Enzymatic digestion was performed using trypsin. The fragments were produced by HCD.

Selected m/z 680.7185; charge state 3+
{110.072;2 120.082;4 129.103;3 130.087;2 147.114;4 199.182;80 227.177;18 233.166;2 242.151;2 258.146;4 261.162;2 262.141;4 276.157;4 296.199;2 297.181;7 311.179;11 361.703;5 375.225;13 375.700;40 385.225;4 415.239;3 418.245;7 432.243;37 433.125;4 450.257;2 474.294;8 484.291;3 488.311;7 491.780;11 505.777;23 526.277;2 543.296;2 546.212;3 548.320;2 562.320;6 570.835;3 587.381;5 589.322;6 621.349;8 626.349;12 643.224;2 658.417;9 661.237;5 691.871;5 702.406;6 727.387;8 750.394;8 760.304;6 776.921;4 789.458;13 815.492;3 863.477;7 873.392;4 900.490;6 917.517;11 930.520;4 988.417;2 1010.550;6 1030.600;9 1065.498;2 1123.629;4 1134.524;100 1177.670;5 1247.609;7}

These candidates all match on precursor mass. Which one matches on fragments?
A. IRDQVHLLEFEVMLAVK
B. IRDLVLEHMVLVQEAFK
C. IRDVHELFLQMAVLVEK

Candidate C, IRDVHELFLQMAVLVEK.

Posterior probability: 0.99
Ions assigned: b6 2+ 375.70, b7 2+ 432.24, b8 2+ 505.78, y7 789.46, y3 375.23, b10 2+ 626.35, y8 917.52, b5 2+ 311.18, y6 658.42, y9 1030.60, b6 750.39, b12 2+ 727.39, b5 621.35, y4 488.31, b7 863.48, b8 1010.55, b9 2+ 562.32, y8-NH3 900.49, b11 2+ 691.87, y5 587.38, y10 1177.67, y2 276.16, b13 2+ 776.92, y2-H2O 258.15, b3 385.23, Imm-F 120.08, b9 1123.63, y1 147.11, b4 484.29, y1-H2O 129.10, MAVL internal 415.24, y8-H2O 2+ 450.26, LF-CO internal 233.17, y1-NH3 130.09, LQ internal 242.15, LF internal 261.16, Imm-H 110.07